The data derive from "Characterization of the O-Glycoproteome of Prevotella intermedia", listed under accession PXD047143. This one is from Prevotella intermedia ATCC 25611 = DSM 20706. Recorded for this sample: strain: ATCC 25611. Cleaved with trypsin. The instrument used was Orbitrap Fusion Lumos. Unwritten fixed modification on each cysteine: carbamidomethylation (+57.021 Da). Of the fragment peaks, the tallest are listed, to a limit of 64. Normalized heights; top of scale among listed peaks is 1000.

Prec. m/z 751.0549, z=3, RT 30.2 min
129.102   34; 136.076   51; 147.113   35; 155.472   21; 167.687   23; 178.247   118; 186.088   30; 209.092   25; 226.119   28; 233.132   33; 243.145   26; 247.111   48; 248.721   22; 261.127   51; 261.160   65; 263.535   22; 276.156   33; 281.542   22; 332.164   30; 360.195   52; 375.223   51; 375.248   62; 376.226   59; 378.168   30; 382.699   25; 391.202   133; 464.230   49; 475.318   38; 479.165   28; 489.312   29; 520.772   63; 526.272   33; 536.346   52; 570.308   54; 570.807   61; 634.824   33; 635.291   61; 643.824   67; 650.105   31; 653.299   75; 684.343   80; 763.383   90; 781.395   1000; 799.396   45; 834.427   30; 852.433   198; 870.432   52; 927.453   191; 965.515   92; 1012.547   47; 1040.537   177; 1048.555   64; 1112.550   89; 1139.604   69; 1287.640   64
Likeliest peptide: NKENLEAAGIVM(+15.99)LAPGTGQGHK
Match probability: 0.99
Mods: oxidation on M12
Precursor error: +0.1 ppm
Interpreted peaks: 147.113 [y1], 526.272 [y5], 684.343 [y7], 781.395 [y8], 391.202 [y8(2+)], 852.433 [y9], 965.515 [y10], 1112.550 [y11], 243.145 [b2], 799.396 [b7], 870.432 [b8], 927.453 [b9], 464.230 [b9(2+)], 1040.537 [b10], 520.772 [b10(2+)], 1139.604 [b11], 570.308 [b11(2+)], 643.824 [b12(2+)], 129.102 [y1-H2O], 763.383 [y8-H2O], 834.427 [y9-H2O], 1048.555 [y11-CH4SO], 226.119 [b2-NH3], 634.824 [b12-H2O(2+)], 1012.547 [a10], 186.088 [GQ internal], 233.132 [M(+15.99)L-CO internal], 247.111 [VM(+15.99) internal], 261.127 [M(+15.99)L internal], 332.164 [M(+15.99)LA internal], 360.195 [IVM(+15.99) internal], 570.807 [b11(2+) 13C]